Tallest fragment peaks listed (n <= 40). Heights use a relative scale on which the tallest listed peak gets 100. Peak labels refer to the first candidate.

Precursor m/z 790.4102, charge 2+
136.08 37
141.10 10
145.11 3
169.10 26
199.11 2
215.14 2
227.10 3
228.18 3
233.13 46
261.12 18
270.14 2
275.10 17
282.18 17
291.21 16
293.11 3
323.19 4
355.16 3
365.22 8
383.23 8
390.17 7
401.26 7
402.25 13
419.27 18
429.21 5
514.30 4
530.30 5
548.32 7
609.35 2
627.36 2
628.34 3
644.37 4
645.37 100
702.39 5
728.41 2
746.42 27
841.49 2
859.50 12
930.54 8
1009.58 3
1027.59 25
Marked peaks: 291.21 (y1 +K[+144.1021]) | 419.27 (y2 +Q) | 548.32 (y3 +E) | 645.37 (y4 +P) | 746.42 (y5 +T) | 859.50 (y6 +L) | 930.54 (y7 +A) | 1027.59 (y8 +P) | 514.30 (y8^2) | 293.11 (b2 +[+42.0106]-SY) | 390.17 (b3 +P) | 401.26 (y2-18) | 402.25 (y2-17) | 530.30 (y3-18) | 627.36 (y4-18) | 628.34 (y4-17) | 728.41 (y5-18) | 841.49 (y6-18) | 1009.58 (y8-18) | 275.10 (b2-18) | 141.10 (internal PA-28) | 169.10 (internal PA) | 199.11 (internal TP) | 215.14 (internal LT) | 227.10 (internal PE) | 233.13 (internal YP-28) | 261.12 (internal YP) | 282.18 (internal PAL) | 355.16 (internal PEQ) | 383.23 (internal PALT) | 429.21 (internal PYPA) | 136.08 (immonium Y) | 145.11 (intact tag)
Match: [+42.0106]-SYPYPALTPEQK[+144.1021], 0.99
Mods: acetylation on the N-terminus and an iTRAQ 4-plex tag on K12 | Chemical formula: C71[13C]3H110N15[15N]O22 | Monoisotopic mass: 1578.8052 Da | Precursor error: +0.4 ppm | Share of listed intensity explained: 94% | Bond coverage: 10 of 11 | Taxon: Mus musculus | Stretches of unproven order: S1-Y2

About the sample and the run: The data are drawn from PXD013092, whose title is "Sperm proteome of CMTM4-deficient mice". The material is from Mus musculus. Sample details: material: sperm; itraq mix: Cmtm4 knockout and wild type. The enzyme used for digestion was trypsin. The instrument was Q Exactive.